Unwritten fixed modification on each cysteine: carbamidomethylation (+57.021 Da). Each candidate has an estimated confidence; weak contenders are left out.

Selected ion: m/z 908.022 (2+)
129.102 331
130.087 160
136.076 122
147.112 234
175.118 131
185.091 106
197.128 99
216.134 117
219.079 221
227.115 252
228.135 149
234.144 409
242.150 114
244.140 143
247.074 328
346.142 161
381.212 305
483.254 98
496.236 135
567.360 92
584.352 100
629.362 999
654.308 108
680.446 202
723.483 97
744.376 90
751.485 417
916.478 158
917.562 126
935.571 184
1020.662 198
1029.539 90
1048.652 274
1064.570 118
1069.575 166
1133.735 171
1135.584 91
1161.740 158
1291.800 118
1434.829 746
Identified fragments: 129.10 = y1-H2O | 130.09 = y1-NH3 | 147.11 = y1 | 185.09 = internal-PS | 216.13 = y2-H2O | 227.12 = b2-NH3 | 234.14 = y2 | 244.14 = b2 | 381.21 = y3 | 496.24 = y4 | 567.36 = b5 | 654.31 = y6 | 680.45 = b6 | 723.48 = a7 | 751.49 = b7 | 917.56 = b9-H2O | 935.57 = b9 | 1048.65 = b10 | 1064.57 = y10 | 1133.74 = a11 | 1135.58 = y11 | 1161.74 = b11 | 1434.83 = b14
Top hit: SRPLLIAPSILSADFSK
Reliability: 0.99
Modifications: none; Share of listed intensity explained: 60%; From protein: Ribulose-phosphate 3-epimerase (rpe, A0A1I7NRS0); Measured neutral mass: 1814.029 Da

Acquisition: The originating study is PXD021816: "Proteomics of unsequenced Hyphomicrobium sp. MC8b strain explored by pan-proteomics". Species sampled: Hyphomicrobium sp. MC8b. The sample: strain: MC8b; material: cells; medium: mineral minimal medium; time: exponential phase; genome: PRJEB40967. Cleavage enzyme: trypsin. The instrument in this experiment was Q Exactive HF.